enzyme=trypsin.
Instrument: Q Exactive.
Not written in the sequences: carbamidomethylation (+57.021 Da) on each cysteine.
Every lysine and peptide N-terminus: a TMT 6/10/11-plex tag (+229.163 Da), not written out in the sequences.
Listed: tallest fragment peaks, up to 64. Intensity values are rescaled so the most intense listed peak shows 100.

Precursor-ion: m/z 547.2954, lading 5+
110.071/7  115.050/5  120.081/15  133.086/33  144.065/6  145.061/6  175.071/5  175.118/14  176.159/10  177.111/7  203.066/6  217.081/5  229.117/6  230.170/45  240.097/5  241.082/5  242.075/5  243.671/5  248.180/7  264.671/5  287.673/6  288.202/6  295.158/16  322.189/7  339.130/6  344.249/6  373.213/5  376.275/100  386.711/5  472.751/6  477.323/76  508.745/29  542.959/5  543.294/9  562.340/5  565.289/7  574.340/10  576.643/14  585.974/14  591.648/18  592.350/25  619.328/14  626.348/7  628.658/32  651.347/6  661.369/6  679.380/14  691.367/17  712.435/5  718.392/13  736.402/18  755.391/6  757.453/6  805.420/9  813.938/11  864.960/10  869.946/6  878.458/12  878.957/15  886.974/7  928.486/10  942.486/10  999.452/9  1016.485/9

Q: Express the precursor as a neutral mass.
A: The calculation (m/z − 1.00728) × 5 returns 2731.441 Da.

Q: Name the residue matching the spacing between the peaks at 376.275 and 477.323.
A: Measured gap 101.048 versus residue mass 101.048: a match to threonine (T).

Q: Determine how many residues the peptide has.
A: A total of 19 residues.

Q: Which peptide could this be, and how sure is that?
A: RQEEEDLLRVEEQLGSDTK
Estimated confidence: very high, 99%

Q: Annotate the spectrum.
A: 145.06 is GS internal, 175.07 is SD-CO internal, 203.07 is SD internal, 217.08 is DT internal, 229.12 is DL internal, 230.17 is whole tag, 287.67 is y3-H2O++, 322.19 is b3++, 376.28 is y1, 386.71 is b4++, 477.32 is y2, 508.75 is b6++, 542.96 is b11+++, 543.29 is b11+++ 13C, 565.29 is b7++, 574.34 is y3-H2O, 585.97 is b12+++, 592.35 is y3, 626.35 is b3-NH3, 628.66 is b13+++, 661.37 is y4-H2O, 679.38 is y4, 691.37 is b9-NH3++, 718.39 is y5-H2O, 736.40 is y5, 755.39 is b4-NH3, 805.42 is b11-NH3++, 813.94 is b11++, 869.95 is b12-NH3++, 878.46 is b12++, 878.96 is b12++ 13C, 942.49 is b13++, 999.45 is b6-NH3, 1016.49 is b6